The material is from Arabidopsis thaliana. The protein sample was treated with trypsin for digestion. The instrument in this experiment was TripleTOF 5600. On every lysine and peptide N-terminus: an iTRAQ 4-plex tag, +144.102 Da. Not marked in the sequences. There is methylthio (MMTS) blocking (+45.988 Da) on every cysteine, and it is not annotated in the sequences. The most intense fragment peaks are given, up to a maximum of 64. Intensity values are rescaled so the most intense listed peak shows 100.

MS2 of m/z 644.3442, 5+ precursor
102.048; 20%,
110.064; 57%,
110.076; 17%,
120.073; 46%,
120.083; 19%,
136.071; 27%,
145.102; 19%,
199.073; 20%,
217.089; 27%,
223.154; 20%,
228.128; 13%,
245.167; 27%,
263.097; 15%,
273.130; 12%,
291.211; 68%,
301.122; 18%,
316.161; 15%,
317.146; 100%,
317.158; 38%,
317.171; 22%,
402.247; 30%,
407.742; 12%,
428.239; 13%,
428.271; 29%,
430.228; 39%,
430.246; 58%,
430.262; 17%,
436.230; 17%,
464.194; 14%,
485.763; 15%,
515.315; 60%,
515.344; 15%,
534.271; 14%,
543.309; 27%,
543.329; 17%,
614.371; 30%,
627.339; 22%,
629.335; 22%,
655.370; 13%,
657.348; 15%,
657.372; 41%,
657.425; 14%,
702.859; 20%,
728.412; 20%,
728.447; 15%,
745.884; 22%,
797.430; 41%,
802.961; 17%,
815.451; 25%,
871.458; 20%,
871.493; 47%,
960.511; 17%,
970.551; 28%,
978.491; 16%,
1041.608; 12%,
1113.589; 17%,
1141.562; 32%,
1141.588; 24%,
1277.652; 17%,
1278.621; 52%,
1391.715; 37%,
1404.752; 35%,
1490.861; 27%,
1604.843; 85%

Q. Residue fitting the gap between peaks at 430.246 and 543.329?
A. Taking the difference yields 113.083, in agreement with leucine or isoleucine (L/I), residue mass 113.084.

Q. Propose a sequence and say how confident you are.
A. GDLLNASYYHIVNPLFNTAVGAEVSHK, 0.99

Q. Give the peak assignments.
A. [(120.083, "imm F"), (291.211, "y1"), (317.158, "b2"), (402.247, "a3"), (428.271, "y2"), (430.246, "b3"), (464.194, "int(YYH)"), (515.315, "y3"), (543.329, "b4"), (614.371, "y4"), (657.372, "b5"), (728.412, "b6"), (745.884, "b12^2"), (797.430, "b7-H2O"), (815.451, "b7"), (970.551, "y8"), (978.491, "b8"), (1141.562, "b9"), (1278.621, "b10"), (1391.715, "b11"), (1604.843, "b13")]

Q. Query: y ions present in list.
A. y1, y2, y3, y4 and y8.

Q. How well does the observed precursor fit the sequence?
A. From the calculated m/z, 644.3435, an error of +1.1 ppm follows.